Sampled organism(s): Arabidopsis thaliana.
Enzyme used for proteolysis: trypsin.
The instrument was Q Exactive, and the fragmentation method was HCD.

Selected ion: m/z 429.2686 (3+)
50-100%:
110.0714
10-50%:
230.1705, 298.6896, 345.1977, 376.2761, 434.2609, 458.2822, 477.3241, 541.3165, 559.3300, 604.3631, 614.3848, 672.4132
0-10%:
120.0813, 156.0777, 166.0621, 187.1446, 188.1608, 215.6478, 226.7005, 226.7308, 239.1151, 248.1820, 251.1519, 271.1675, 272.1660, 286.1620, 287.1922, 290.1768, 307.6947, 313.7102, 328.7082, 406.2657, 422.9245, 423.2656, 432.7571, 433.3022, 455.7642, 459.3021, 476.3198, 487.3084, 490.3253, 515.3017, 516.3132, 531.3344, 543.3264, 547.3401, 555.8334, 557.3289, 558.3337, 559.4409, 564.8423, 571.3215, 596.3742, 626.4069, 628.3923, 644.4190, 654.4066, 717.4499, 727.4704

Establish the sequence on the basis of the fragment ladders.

For the precursor at m/z 429.2686 in charge state 3+, the neutral mass is 1284.784 Da.

y series, reading in from the C-terminus, initial value water plus a proton (19.018):
y1 376.2761: +357.2583 = K(+229.16)
y2 477.3241: +101.0480 = T
y3 614.3848: +137.0607 = H
y4 727.4704: +113.0856 = L/I
From the end of the y ladder to the whole peptide (MH+): 558.32 = a stretch that the mass alone does not identify

b-ion series, N-terminus onward, starting at 1.007 (a proton):
b1 345.1977: +344.1904 = D with the terminal +229.16
b2 458.2822: +113.0845 = L/I
b3 559.3300: +101.0478 = T
b4 672.4132: +113.0832 = L/I
MH+ - H2O - last b ion: 595.37 = a stretch that the mass alone does not identify

Spectrum assigned to [TMT6plex]-DITIHTK[TMT6plex] (calc. 1284.781 Da). These steps cannot tell L from I.

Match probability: 0.90
Fragment annotation:
110.0714  immonium H
230.1705  intact tag
239.1151  int(HT)
251.1519  int(IH)
298.6896  y3-18^2
307.6947  y3^2
345.1977  b1
376.2761  y1
423.2656  prec-18^3
455.7642  b6^2
458.2822  b2
477.3241  y2
531.3344  a3
541.3165  b3-18
559.3300  b3
596.3742  y3-18
614.3848  y3
644.4190  a4
654.4066  b4-18
672.4132  b4
727.4704  y4